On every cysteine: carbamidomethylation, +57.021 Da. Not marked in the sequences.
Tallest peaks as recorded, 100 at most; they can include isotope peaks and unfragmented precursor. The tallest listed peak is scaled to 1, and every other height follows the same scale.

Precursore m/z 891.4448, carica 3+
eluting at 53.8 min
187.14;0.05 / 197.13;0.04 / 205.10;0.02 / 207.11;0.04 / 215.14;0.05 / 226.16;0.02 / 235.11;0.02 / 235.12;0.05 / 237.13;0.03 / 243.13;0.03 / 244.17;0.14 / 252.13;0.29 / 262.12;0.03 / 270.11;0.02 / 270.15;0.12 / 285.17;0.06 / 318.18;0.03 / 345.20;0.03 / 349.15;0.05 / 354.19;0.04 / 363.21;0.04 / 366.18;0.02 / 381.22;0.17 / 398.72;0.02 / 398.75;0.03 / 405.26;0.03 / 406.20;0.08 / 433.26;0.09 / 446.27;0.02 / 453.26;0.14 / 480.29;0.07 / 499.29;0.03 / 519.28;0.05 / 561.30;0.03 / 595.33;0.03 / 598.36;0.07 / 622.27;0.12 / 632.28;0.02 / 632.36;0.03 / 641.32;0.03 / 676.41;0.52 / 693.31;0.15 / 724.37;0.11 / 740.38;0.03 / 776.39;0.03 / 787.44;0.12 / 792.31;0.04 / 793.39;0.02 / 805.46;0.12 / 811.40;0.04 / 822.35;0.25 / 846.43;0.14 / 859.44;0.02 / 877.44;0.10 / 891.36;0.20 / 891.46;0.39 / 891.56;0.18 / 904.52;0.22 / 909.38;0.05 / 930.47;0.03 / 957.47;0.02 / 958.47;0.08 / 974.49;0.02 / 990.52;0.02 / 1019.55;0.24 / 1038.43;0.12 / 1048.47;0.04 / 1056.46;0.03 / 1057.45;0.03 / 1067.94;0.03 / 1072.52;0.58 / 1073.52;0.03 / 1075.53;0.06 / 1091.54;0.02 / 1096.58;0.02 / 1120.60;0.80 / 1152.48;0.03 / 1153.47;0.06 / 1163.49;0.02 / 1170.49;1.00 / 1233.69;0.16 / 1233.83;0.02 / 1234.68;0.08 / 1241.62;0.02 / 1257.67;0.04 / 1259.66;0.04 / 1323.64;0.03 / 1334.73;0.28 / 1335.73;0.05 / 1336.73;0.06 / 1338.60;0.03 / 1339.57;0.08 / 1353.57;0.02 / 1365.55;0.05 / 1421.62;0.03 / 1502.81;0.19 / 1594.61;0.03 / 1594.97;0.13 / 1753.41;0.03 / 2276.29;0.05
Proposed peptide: RQS(ph)VAAESFNPATITDVEPVVHPK, very high
Mods: phosphorylation on S3
Formula: C114H183N32O40P
Explained intensity: 70%
Bonds covered: 17 of 23
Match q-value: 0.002
Protein: Camp-dependent protein kinase regulatory chain,putative (G4LUC8)
Position in protein: 56-79
Precursor neutral mass: 2671.313 Da
Fragment annotation: 1170.49 is b10; 1120.60 is y10; 1072.52 is b10-H3PO4; 676.41 is y6; 252.13 is int(PAT-H2O); 1334.73 is y12; 822.35 is b7; 1019.55 is y9; 904.52 is y8; 381.22 is y3; 1233.69 is y11; 693.31 is b6; 453.26 is b4-H3PO4; 244.17 is y2; 787.44 is y7-H2O; 1038.43 is b9-H2O; 622.27 is b5; 270.15 is int(PAT); 805.46 is y7; 724.37 is b7-H3PO4; 433.26 is int(PVVH); 958.47 is b9-H3PO4; 480.29 is y4; 1336.73 is y12 2nd isotope; 285.17 is b2; 1153.47 is b10-NH3; 909.38 is b8; 349.15 is int(SFN); 187.14 is int(TI-CO); 215.14 is int(TI); 1335.73 is y12 isotope; 235.12 is int(HP); 207.11 is int(SF-CO); 363.21 is y3-H2O; 811.40 is b8-H3PO4; 197.13 is int(PV); 354.19 is b3-H3PO4; 1338.60 is b12; 1421.62 is b13-H2O; 1056.46 is b9; 1152.48 is b10-H2O; 1073.52 is b10-H3PO4 isotope; 262.12 is int(FN); 237.13 is int(VH); 595.33 is b6-H3PO4; 226.16 is y2-H2O; 235.11 is int(SF)

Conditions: Species of origin: Schistosoma mansoni. Sample conditions: material: esophageal fragment; time: adult, 45 days after mouse infection. The digesting enzyme was trypsin.